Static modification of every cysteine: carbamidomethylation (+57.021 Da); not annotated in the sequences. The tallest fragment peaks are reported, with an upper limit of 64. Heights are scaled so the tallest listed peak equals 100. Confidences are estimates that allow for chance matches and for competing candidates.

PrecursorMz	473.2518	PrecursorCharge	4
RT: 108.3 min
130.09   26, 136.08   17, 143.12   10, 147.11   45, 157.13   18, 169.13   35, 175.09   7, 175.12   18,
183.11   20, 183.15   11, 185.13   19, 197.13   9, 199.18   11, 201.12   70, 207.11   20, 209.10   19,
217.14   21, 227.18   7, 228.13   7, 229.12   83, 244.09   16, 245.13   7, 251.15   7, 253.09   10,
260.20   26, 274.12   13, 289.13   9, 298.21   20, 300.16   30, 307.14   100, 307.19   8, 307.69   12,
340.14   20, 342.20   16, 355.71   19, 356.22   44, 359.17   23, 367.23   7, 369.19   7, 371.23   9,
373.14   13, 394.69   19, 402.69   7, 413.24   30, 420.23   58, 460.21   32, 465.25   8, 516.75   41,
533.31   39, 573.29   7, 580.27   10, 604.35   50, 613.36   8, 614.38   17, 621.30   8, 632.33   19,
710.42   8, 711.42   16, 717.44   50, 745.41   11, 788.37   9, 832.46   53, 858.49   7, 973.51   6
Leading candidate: LMAHLVDHDLINEELK 90%
Modified residues: none
Molecular formula: C83H136N22O26S
Calculated mass: 1888.9717 Da
Share of listed intensity explained: 24%
Taxon: Caenorhabditis elegans
Precursor neutral mass: 1888.978 Da
Residues the ladder does not order: L1-M2, A3-H8, N12-E14
Peak identities: 147.11 y1 | 260.20 y2 | 632.33 y5 | 745.41 y6 | 858.49 y7 | 973.51 y8 | 245.13 b2 | 516.75 b9^2+ | 573.29 b10^2+ | 420.23 b11^3+ | 130.09 y1-17 | 371.23 y3-18 | 217.14 a2 | 340.14 int(MAH) | 342.20 int(DLI) | 373.14 int(NEE) | 465.25 int(HLVD)

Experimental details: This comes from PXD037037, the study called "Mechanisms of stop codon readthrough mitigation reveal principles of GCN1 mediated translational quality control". Species listed for the study: Caenorhabditis elegans and Homo sapiens. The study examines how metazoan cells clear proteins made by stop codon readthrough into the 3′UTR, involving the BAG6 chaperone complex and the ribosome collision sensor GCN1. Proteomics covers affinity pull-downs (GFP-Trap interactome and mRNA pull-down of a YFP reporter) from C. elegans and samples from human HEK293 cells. Protease for the digest: trypsin. MS instrument: Q Exactive HF | fragmentation: HCD.